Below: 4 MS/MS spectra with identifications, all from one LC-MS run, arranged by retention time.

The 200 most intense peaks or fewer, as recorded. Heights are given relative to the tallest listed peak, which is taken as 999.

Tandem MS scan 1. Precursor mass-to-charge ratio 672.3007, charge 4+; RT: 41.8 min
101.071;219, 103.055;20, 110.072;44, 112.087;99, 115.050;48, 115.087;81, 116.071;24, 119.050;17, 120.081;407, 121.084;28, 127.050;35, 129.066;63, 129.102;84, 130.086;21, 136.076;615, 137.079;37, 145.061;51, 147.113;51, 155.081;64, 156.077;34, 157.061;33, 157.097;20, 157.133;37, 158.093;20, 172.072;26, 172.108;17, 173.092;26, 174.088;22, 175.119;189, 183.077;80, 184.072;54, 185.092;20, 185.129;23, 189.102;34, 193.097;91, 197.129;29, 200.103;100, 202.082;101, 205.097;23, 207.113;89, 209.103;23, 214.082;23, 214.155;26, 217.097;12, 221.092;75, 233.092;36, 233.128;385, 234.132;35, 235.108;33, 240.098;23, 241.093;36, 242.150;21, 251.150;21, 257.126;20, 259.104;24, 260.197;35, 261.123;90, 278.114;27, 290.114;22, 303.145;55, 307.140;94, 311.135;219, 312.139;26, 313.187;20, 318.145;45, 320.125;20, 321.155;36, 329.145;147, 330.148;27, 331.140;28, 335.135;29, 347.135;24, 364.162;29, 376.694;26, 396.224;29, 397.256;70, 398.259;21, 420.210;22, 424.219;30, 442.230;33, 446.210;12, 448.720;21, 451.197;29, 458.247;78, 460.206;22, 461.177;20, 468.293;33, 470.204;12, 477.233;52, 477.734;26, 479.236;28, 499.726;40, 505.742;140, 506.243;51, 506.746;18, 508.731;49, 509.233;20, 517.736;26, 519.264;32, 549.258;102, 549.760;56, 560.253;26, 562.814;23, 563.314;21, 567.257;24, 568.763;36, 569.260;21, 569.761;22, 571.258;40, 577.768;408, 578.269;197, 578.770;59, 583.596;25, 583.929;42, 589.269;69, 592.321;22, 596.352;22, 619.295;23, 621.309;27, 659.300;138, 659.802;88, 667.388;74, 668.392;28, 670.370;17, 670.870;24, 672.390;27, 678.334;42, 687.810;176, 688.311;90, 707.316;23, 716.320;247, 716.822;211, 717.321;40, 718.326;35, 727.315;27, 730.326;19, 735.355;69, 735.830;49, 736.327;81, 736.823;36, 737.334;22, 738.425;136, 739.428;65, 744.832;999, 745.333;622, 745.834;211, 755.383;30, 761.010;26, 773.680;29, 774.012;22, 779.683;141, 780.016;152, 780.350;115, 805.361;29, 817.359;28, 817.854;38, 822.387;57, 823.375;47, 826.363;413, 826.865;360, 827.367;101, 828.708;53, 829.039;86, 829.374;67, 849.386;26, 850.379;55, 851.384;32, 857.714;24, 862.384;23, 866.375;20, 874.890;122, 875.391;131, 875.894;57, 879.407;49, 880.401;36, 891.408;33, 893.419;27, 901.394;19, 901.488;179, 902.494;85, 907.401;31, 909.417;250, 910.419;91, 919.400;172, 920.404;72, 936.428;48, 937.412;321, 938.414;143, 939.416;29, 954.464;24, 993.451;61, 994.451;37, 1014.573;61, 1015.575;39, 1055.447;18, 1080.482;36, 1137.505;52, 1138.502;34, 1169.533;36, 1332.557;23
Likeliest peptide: GGSFGGRSSGSPYGGGYGSGGGSGGYGSRR at M+1 [confident]
Modifications: none
Elemental formula: C110H161N39O41
Identified fragments: 112.087 R-17 immonium, 115.050 b2, 120.081 F immonium, 121.084 F immonium isotope, 127.050 internal GS-18, 136.076 Y immonium, 137.079 Y immonium isotope, 145.061 internal GS, 157.097 internal SP-28, 158.093 y1-17, 172.072 internal GGG, 174.088 a3, 175.119 y1, 184.072 b3-18, 185.092 internal SP, 193.097 internal YG-28, 202.082 b3, 205.097 internal FG, 207.113 internal SF-28, 217.097 internal SF-18, 221.092 internal YG, 233.128 internal PY-28, 234.132 internal PY-28 isotope, 235.108 internal SF, 259.104 internal GSGG, 261.123 internal PY, 278.114 internal YGG, 318.145 internal PYG, 329.145 internal SGSP, 330.148 internal SGSP isotope, 331.140 b4-18, 335.135 internal YGGG, 376.694 y7^2, 420.210 y8^2, 448.720 y9^2, 458.247 y4-17, 460.206 b11-18^2, 477.233 y10^2, 477.734 y10^2 isotope, 505.742 y11^2, 506.243 y11^2 isotope, 506.746 y11^2 2nd isotope, 508.731 b12-18^2, 509.233 b12-18^2 isotope, 517.736 b12^2, 549.258 y12^2, 549.760 y12^2 isotope, 568.763 y13-18^2, 569.260 y13-18^2 isotope, 569.761 y13-18^2 2nd isotope, 577.768 y13^2, 578.269 y13^2 isotope, 578.770 y13^2 2nd isotope, 583.596 y19^3, 583.929 y19^3 isotope, 619.295 b7, 621.309 y5-17, 659.300 y14^2, 659.802 y14^2 isotope, 678.334 y6-17, 687.810 y15^2, 688.311 y15^2 isotope, 707.316 y16-18^2, 716.320 y16^2, 716.822 y16^2 isotope, 717.321 y16^2 2nd isotope, 735.355 y7-17, 735.830 y17-18^2, 736.327 y17-18^2 isotope, 736.823 y17-18^2 2nd isotope, 744.832 y17^2, 745.333 y17^2 isotope, 745.834 y17^2 2nd isotope, 779.683 y26^3, 780.016 y26^3 isotope, 780.350 y26^3 2nd isotope, 817.359 y18-18^2, 817.854 y18-17^2, 822.387 y8-17, 826.363 y18^2, 826.865 y18^2 isotope, 827.367 y18^2 2nd isotope, 828.708 y27^3, 829.039 y27^3 isotope, 829.374 y27^3 2nd isotope, 850.379 b10, 851.384 b10 isotope, 857.714 y28^3, 866.375 y19-17^2, 874.890 y19^2, 875.391 y19^2 isotope, 875.894 y19^2 2nd isotope, 879.407 y9-17, 909.417 a11, 910.419 a11 isotope, 919.400 b11-18, 920.404 b11-18 isotope, 936.428 y10-17, 937.412 b11, 938.414 b11 isotope, 939.416 b11 2nd isotope, 993.451 y11-17, 994.451 y11-17 isotope, 1080.482 y12-17, 1137.505 y13-17, 1138.502 y13-17 isotope

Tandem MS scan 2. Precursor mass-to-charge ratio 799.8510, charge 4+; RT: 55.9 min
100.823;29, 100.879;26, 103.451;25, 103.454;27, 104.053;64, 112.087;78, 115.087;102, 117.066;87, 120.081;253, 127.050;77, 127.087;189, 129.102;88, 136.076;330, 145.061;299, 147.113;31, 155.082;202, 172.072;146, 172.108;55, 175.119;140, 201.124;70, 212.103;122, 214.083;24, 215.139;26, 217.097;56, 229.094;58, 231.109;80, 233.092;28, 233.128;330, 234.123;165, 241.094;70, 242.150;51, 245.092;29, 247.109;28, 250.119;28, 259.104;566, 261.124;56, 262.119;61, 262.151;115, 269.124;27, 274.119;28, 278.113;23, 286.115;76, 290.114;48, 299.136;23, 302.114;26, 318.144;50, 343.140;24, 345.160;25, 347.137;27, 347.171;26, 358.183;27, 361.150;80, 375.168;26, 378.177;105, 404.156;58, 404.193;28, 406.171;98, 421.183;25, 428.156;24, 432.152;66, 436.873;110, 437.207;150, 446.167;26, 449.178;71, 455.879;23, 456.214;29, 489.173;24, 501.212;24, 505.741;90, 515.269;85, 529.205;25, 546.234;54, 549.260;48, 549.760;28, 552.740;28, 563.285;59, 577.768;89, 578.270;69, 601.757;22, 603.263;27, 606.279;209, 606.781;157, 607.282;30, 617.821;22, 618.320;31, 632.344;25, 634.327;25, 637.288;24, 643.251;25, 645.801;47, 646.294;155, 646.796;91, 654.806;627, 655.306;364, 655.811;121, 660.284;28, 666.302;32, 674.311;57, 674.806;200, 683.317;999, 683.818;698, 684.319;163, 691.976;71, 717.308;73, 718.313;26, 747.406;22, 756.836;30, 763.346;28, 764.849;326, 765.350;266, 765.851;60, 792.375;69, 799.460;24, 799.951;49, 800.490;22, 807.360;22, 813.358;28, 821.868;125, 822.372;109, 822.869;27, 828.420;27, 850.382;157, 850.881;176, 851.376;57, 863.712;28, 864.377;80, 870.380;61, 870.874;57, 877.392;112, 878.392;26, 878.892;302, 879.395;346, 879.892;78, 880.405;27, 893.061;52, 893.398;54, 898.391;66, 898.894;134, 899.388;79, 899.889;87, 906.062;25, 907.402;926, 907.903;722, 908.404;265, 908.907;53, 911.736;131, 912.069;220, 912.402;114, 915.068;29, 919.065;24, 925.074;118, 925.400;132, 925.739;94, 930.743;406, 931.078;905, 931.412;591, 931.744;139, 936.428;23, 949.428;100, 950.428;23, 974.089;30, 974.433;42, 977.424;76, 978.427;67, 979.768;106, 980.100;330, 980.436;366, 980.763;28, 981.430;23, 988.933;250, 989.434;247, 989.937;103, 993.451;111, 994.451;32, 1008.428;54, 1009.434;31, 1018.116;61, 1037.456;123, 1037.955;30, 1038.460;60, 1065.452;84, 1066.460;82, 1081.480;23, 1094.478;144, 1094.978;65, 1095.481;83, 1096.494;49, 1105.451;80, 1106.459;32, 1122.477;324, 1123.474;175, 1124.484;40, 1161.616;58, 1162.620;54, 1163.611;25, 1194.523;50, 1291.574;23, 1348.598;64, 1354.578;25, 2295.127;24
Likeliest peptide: SGNFGGSRNMGGPYGGGNYGPGGSGGSGGYGGRSR at M+1 [confident]
Modifications: none
Elemental formula: C130H191N47O47S
Taxon: Mus musculus
Identified fragments: 104.053 M immonium, 112.087 R-17 immonium, 117.066 a2, 120.081 F immonium, 127.050 b2-18, 127.087 internal GP-28, 136.076 Y immonium, 145.061 b2, 155.082 internal GP, 172.072 internal GN, 175.119 y1, 212.103 internal GGP, 229.094 internal GGN, 231.109 a3, 233.128 internal PY-28, 234.123 internal NF-28, 241.094 b3-18, 250.119 internal NY-28, 259.104 b3, 261.124 internal PY, 262.119 internal NF, 262.151 y2, 269.124 internal GPGG, 278.113 internal NY, 286.115 internal GGGN, 299.136 internal PGGS, 318.144 internal GPY, 358.183 internal SRN, 375.168 internal GGPY, 378.177 a4, 406.171 b4, 436.873 y15^3, 437.207 y15^3 isotope, 446.167 b5-17, 455.879 y16^3, 456.214 y16^3 isotope, 505.741 y11^2, 515.269 y5-17, 546.234 internal PYGGGN, 549.260 y12^2, 549.760 y12^2 isotope, 552.740 b12-18^2, 577.768 y13^2, 578.270 y13^2 isotope, 601.757 b13-17^2, 606.279 y14^2, 606.781 y14^2 isotope, 607.282 y14^2 2nd isotope, 645.801 y15-18^2, 646.294 y15-17^2, 646.796 y15-17^2 isotope, 654.806 y15^2, 655.306 y15^2 isotope, 655.811 y15^2 2nd isotope, 674.311 y16-18^2, 674.806 y16-17^2, 683.317 y16^2, 683.818 y16^2 isotope, 684.319 y16^2 2nd isotope, 691.976 y23^3, 763.346 b8, 764.849 y17^2, 765.350 y17^2 isotope, 765.851 y17^2 2nd isotope, 792.375 y8-17, 813.358 y18-17^2, 821.868 y18^2, 822.372 y18^2 isotope, 822.869 y18^2 2nd isotope, 850.382 y19^2, 850.881 y19^2 isotope, 851.376 y19^2 2nd isotope, 863.712 y28^3, 870.380 y20-17^2, 870.874 y20-17^2 isotope, 877.392 b9, 878.392 b9 isotope, 878.892 y20^2, 879.395 y20^2 isotope, 879.892 y20^2 2nd isotope, 898.391 y21-18^2, 898.894 y21-17^2, 899.388 y21-17^2 isotope, 899.889 y21-17^2 2nd isotope, 907.402 y21^2, 907.903 y21^2 isotope, 908.404 y21^2 2nd isotope, 908.907 y21^2 3rd isotope, 911.736 y30^3, 912.069 y30^3 isotope, 912.402 y30^3 2nd isotope, 930.743 y31^3, 931.078 y31^3 isotope, 931.412 y31^3 2nd isotope, 931.744 y31^3 3rd isotope, 936.428 y10-17, 979.768 y32^3, 980.100 y32^3 isotope, 980.436 a10, 988.933 y22^2, 989.434 y22^2 isotope, 989.937 y22^2 2nd isotope, 993.451 y11-17, 994.451 y11-17 isotope, 1008.428 b10, 1009.434 b10 isotope, 1037.456 y23^2, 1037.955 y23^2 isotope, 1038.460 y23^2 2nd isotope, 1065.452 b11, 1066.460 b11 isotope, 1094.478 y25^2, 1094.978 y25^2 isotope, 1095.481 y25^2 2nd isotope, 1105.451 b12-17, 1106.459 b12-17 isotope, 1122.477 b12, 1123.474 b12 isotope, 1124.484 b12 2nd isotope, 1194.523 y14-17, 1291.574 y15-17, 1348.598 y16-17

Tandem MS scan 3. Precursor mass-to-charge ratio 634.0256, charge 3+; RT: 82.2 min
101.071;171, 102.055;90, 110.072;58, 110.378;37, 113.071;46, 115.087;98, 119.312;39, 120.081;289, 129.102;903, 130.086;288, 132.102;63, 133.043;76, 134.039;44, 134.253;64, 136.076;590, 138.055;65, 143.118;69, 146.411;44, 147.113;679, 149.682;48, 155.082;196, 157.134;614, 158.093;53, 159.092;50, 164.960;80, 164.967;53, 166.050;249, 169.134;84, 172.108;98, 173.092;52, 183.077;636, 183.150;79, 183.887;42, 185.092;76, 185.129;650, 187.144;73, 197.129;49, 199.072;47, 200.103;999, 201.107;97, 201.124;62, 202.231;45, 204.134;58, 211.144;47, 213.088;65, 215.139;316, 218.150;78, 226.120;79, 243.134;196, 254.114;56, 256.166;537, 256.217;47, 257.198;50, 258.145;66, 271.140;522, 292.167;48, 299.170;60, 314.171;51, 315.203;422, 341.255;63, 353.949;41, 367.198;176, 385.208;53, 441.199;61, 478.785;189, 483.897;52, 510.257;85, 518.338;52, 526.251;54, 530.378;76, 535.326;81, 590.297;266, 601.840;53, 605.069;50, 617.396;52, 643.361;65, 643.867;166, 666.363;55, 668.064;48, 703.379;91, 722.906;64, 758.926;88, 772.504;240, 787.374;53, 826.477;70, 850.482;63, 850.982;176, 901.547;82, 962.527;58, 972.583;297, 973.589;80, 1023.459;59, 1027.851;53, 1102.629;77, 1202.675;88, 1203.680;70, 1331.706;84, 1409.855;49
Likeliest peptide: AQALAIETEAELERVKK at M+1 [confident]
Modifications: none
Elemental formula: C82H143N23O28
Taxon: Mus musculus
Identified fragments: 101.071 Q immonium, 102.055 E immonium, 129.102 y1-18, 130.086 y1-17, 147.113 y1, 172.108 a2, 183.077 b2-17, 200.103 b2, 201.107 b2 isotope, 254.114 b3-17, 256.166 internal ALA, 257.198 y2-18, 271.140 b3, 314.171 internal AIE, 367.198 b4-17, 530.378 y4, 601.840 y10^2, 666.363 y11^2, 722.906 y12^2, 772.504 y6, 850.482 y15^2, 850.982 y15^2 isotope, 901.547 y7, 972.583 y8, 973.589 y8 isotope, 1202.675 y10, 1203.680 y10 isotope, 1331.706 y11

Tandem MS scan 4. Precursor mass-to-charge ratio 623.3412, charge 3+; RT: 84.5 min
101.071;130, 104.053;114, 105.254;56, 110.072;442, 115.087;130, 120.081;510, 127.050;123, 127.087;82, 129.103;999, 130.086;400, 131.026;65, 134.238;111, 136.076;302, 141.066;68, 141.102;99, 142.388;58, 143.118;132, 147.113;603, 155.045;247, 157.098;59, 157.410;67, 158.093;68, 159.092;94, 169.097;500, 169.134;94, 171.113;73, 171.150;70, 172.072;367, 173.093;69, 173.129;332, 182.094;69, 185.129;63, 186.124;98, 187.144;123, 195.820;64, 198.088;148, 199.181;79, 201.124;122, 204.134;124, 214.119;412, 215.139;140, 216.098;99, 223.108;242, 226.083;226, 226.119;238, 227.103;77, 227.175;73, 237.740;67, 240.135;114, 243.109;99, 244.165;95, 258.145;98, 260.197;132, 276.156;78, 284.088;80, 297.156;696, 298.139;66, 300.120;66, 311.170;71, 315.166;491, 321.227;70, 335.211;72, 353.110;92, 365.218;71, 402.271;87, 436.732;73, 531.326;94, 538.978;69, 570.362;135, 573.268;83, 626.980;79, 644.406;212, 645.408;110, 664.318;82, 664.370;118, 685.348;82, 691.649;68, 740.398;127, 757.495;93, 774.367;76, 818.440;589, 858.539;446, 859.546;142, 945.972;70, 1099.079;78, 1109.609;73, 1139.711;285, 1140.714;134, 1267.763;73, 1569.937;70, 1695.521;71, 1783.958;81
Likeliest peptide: GNENANGAPAITLLVREK at M+1 [confident]
Modifications: none
Elemental formula: C79H135N25O27
Identified fragments: 129.103 y1-18, 130.086 y1-17, 147.113 y1, 155.045 b2-17, 172.072 b2, 226.119 internal GAP, 240.135 internal APA, 243.109 internal ANG, 258.145 y2-18, 276.156 y2, 284.088 b3-17, 297.156 internal GAPA, 531.326 y4, 570.362 y10^2, 644.406 y5, 645.408 y5 isotope, 757.495 y6, 858.539 y7, 859.546 y7 isotope, 1139.711 y10, 1140.714 y10 isotope, 1267.763 y12

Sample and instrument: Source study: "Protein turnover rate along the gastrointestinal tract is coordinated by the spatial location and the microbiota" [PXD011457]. The sample comes from Mus musculus. The sample: fraction: SAX fraction pH 11. Digestion of the proteins employed trypsin. Fragmentation used: HCD.